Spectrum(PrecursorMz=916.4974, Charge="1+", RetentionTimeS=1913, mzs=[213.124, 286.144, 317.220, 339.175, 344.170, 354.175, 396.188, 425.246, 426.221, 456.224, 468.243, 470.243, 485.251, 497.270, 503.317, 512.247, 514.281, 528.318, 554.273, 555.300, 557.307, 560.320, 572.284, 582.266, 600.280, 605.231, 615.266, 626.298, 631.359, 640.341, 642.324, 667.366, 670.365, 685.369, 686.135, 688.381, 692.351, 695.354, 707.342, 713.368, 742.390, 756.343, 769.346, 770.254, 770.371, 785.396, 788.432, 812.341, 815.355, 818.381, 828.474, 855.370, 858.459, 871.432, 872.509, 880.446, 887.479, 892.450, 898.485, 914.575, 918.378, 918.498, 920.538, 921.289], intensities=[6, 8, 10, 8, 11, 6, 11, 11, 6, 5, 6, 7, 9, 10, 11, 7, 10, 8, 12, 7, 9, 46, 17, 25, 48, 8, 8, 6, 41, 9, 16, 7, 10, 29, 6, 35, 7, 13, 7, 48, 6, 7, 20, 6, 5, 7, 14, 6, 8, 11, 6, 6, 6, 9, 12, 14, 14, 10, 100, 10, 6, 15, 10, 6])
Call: EVGAGWIGK (0.99)
PTMs: none | Formula: C42H65N11O12 | Precursor error: +9.5 ppm | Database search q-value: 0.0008 | From protein: Peroxisomal multifunctional enzyme type 2 (HSD17B4, P51659) | Location: 238-246 | Residues whose order the peaks leave open: E1-V2, G5-W6
Fragment assignments:
m/z 317.220: y3
m/z 560.320: y5
m/z 631.359: y6
m/z 688.381: y7
m/z 286.144: b3
m/z 600.280: b6
m/z 713.368: b7
m/z 770.371: b8
m/z 339.175: b4-H2O
m/z 396.188: b5-H2O
m/z 582.266: b6-H2O
m/z 695.354: b7-H2O
m/z 572.284: a6
m/z 685.369: a7
m/z 742.390: a8
m/z 898.485: precursor-H2O

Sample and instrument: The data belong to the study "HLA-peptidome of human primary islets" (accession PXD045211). Sample: Homo sapiens. Conditions of this sample: material: pancreatic islets; clinical group: non-diabetic donor; treatment: none (untreated); extract: HLA class I-bound peptides (W6/32 immunoprecipitation). The peptides were analyzed without enzymatic digestion. Mass spectrometer: timsTOF SCP.